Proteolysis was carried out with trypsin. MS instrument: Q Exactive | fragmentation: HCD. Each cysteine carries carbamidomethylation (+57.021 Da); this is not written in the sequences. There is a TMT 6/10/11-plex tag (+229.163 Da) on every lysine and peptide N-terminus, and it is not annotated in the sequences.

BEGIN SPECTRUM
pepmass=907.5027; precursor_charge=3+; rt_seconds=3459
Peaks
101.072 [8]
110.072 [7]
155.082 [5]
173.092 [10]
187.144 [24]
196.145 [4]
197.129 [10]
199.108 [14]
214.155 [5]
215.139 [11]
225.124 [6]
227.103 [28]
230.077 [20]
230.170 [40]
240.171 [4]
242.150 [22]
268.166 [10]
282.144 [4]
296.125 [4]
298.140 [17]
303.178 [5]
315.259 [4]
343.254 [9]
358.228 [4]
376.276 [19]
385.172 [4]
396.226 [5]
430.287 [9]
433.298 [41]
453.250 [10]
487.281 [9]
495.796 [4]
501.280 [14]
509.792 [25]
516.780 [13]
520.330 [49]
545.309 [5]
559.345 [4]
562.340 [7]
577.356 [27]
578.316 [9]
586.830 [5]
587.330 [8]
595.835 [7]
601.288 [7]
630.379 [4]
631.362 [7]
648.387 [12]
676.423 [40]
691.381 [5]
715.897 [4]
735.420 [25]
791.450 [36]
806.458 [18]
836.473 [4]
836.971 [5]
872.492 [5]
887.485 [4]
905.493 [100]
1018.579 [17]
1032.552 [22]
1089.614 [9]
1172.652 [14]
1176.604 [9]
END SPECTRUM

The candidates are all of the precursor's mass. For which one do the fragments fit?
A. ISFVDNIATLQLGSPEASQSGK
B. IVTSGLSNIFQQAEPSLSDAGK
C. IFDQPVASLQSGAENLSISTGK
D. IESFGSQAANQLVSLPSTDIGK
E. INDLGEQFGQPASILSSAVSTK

A. Matched b and y ions stand at 17 for A, 3 for B, 3 for C, 4 for D and 2 for E.

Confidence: 99%
Interpreted peaks: 905.493 [b6], 520.330 [y3], 433.298 [y2], 230.170 [cleaved tag], 676.423 [b4], 791.450 [b5], 227.103 [int PE], 577.356 [b3], 735.420 [y5], 187.144 [int TL-CO], 242.150 [int LQ], 1032.552 [y8], 230.077 [int DN], 376.276 [y1], 806.458 [y6], 1018.579 [b7], 298.140 [int PEA], 1172.652 [b9-H2O], 199.108 [int PE-CO], 516.780 [y8 2+], 648.387 [y4], 215.139 [int TL], 197.129 [int TL-H2O], 173.092 [int AT], 343.254 [b1], 430.287 [b2], 1089.614 [b8], 1176.604 [y10], 101.072 [immonium Q], 631.362 [y4-NH3], 214.155 [int LQ-CO], 155.082 [int AT-H2O], 630.379 [y4-H2O], 385.172 [int SPEA], 559.345 [b3-H2O], 887.485 [b6-H2O], 315.259 [a1]